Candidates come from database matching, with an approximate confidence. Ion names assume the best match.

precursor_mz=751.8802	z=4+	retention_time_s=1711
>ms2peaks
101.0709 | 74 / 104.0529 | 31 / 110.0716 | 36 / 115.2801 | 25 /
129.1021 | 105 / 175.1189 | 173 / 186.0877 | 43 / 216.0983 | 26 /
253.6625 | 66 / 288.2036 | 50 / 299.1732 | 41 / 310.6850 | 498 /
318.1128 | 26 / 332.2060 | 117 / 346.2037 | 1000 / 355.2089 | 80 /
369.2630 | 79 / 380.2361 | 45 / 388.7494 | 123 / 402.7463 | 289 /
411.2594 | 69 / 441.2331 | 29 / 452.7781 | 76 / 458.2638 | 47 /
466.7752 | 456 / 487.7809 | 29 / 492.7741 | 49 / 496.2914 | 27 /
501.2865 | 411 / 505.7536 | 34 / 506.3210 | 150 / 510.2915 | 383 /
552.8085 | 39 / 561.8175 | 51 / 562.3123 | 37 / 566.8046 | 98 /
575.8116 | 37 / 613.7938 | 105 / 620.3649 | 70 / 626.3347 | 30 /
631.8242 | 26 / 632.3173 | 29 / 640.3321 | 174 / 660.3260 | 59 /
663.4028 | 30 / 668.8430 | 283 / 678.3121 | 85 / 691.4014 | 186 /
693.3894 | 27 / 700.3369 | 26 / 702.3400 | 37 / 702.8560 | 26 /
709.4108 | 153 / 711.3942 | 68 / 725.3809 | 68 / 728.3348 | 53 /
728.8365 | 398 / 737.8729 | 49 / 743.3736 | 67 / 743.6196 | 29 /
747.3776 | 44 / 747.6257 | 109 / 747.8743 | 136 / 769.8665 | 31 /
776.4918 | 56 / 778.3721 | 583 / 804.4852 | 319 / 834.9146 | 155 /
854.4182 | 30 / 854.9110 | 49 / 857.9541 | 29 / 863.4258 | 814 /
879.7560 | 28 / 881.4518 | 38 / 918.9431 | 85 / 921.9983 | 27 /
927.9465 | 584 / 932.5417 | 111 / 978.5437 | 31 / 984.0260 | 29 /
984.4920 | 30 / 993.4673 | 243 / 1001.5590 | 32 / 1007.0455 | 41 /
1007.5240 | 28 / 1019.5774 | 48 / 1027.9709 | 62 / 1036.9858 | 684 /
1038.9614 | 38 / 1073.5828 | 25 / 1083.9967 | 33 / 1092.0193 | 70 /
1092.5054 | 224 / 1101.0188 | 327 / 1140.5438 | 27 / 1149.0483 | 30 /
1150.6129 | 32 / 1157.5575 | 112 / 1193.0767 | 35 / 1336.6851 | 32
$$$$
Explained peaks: b6 2+ at 346.2037, y15 2+ at 863.4258, y18 2+ at 1036.9858, y16 2+ at 927.9465, y13 2+ at 778.3721, b5 2+ at 310.6850, b8 2+ at 466.7752, b9-H2O 2+ at 501.2865, y12 2+ at 728.8365, b9 2+ at 510.2915, y19 2+ at 1101.0188, b7 at 804.4852, b7 2+ at 402.7463, b12 2+ at 668.8430, y17 2+ at 993.4673, y19-NH3 2+ at 1092.5054, b6 at 691.4014, b11 2+ at 640.3321, y1 at 175.1189, y14 2+ at 834.9146, y5 at 709.4108, b4 at 506.3210, precursor-NH3 4+ M+1 at 747.8743, y20 2+ at 1157.5575, b8 at 932.5417, precursor-NH3 4+ at 747.6257, y10 2+ at 613.7938, b10-H2O 2+ at 566.8046, y16-H2O 2+ at 918.9431, y11 2+ at 678.3121, y5 2+ at 355.2089, b3 at 369.2630, imm Q at 101.0709, b5 at 620.3649, b13 2+ at 725.3809, b4 2+ at 253.6625, y18-H2O 2+ at 1027.9709, b12-NH3 2+ at 660.3260, a7 at 776.4918, y15-NH3 2+ at 854.9110, b9 at 1019.5774, b8-NH3 2+ at 458.2638, precursor-H2O 4+ at 747.3776, internal NA at 186.0877, internal NAL at 299.1732, y7 at 881.4518, b10 2+ at 575.8116, imm H at 110.0716, y21 2+ at 1193.0767, y8 2+ at 505.7536, b10 at 1150.6129, b9-H2O at 1001.5590, b12 at 1336.6851, imm M at 104.0529, y13-NH3 2+ at 769.8665, a6 at 663.4028, y20-NH3 2+ at 1149.0483, y15-H2O 2+ at 854.4182, y7 2+ at 441.2331, internal QS at 216.0983, b11-NH3 2+ at 631.8242, internal MEG at 318.1128
ID: RLVHNALQSMEGIVTESEEGDSRYKR (prob. 0.99)
Molecular formula: C125H206N40O44S
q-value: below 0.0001
Order not fixed by the main ion series: R1-V3, S17-E18, G20-D21, S22-K25

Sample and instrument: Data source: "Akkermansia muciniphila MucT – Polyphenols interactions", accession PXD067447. Species: Akkermansia muciniphila ATCC BAA-835. Recorded for this sample: strain: MucT (ATCC BAA-835); material: cells; medium: basal medium; treatment: vehicle control; time: 12 h. Proteolytic enzyme: trypsin. Acquisition details: instrument Orbitrap Exploris 480, fragmentation HCD.